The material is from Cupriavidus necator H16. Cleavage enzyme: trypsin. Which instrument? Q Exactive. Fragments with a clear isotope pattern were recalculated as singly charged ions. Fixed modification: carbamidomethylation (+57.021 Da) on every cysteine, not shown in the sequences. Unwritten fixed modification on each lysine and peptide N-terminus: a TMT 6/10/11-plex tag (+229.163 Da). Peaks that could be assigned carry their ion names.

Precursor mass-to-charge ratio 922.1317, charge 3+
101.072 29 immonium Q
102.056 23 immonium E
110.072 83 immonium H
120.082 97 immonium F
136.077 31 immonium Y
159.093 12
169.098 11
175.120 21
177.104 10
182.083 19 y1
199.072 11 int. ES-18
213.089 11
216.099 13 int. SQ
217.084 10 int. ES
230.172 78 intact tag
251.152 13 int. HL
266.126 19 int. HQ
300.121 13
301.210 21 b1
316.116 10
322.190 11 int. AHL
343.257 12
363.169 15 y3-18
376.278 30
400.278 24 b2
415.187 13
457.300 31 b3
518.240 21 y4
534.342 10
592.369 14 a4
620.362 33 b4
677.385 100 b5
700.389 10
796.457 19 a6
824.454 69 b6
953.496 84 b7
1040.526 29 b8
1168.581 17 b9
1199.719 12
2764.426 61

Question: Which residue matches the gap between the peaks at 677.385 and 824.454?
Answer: The residue mass of phenylalanine (F) is 147.068, which matches the gap of 147.069.

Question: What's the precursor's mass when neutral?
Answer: The expression (m/z − 1.00728) × 3 evaluates to 2763.373 Da.

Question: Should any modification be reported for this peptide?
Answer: The answer is no.

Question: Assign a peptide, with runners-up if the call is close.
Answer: AVGYGFESQTDTEVVAHLIHQAY (confidence 0.99)

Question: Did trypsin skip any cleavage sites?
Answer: None present.

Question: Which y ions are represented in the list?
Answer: y1 and y4.